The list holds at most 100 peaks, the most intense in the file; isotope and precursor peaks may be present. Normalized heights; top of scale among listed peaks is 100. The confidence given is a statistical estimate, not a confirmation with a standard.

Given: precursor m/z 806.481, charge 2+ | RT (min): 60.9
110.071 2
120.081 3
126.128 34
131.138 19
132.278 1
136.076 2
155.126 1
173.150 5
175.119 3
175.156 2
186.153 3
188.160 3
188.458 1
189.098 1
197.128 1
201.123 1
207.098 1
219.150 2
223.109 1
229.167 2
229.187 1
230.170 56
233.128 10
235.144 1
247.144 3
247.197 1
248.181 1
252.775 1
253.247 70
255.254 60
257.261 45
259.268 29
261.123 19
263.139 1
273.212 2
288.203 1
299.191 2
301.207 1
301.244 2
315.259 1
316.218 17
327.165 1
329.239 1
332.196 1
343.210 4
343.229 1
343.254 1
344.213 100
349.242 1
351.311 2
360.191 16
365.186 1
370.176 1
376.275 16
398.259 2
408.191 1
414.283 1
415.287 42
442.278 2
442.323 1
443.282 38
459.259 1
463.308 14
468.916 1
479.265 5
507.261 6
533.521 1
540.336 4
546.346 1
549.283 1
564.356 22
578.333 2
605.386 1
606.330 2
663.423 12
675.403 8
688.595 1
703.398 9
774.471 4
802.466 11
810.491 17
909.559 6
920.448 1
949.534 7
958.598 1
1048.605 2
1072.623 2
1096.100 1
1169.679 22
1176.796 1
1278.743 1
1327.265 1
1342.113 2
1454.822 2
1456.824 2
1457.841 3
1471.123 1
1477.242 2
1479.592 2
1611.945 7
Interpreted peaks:
- y1 +K[+229.1629], 376.275
- y2 +S, 463.308
- y3 +T, 564.356
- y4 +V, 663.423
- y5 +F, 810.491
- y6 +V, 909.559
- y7 +Y, 1072.623
- y8 +P, 1169.679
- b1 +[+229.1629]-N, 344.213
- b2 +V, 443.282
- b3 +P, 540.336
- b4 +Y, 703.398
- b5 +V, 802.466
- b6 +F, 949.534
- b7 +V, 1048.605
- y3-H2O, 546.346
- a1, 316.218
- a2, 415.287
- a4, 675.403
- a5, 774.471
- p, 1611.945
- internal VP, 197.128
- internal VT, 201.123
- internal VF-CO, 219.150
- internal PY-CO, 233.128
- internal YV-CO, 235.144
- internal VF, 247.144
- internal PY, 261.123
- internal YV, 263.139
- internal VPY, 360.191
- internal VPYV, 459.259
- internal PYVF, 507.261
- internal PYVFV, 606.330
- immonium F, 120.081
- immonium Y, 136.076
- whole tag, 230.170
- reporter, 126.128
- reporter, 131.138
ID: [+229.1629]-NVPYVFVTSK[+229.1629]
Probability: 0.99
Modified residues: a TMT 6/10/11-plex tag on the N-terminus and a TMT 6/10/11-plex tag on K10 | Elemental formula: C71[13C]8H124N14[15N]2O19 | Explained intensity: 65% | Observed mass: 1610.947 Da

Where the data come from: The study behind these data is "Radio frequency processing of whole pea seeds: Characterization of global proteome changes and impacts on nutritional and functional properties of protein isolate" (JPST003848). Sample species: Lathyrus oleraceus subsp. oleraceus. Sample conditions: material: seed protein isolate. The proteins had been digested by trypsin. These spectra were measured on Q Exactive.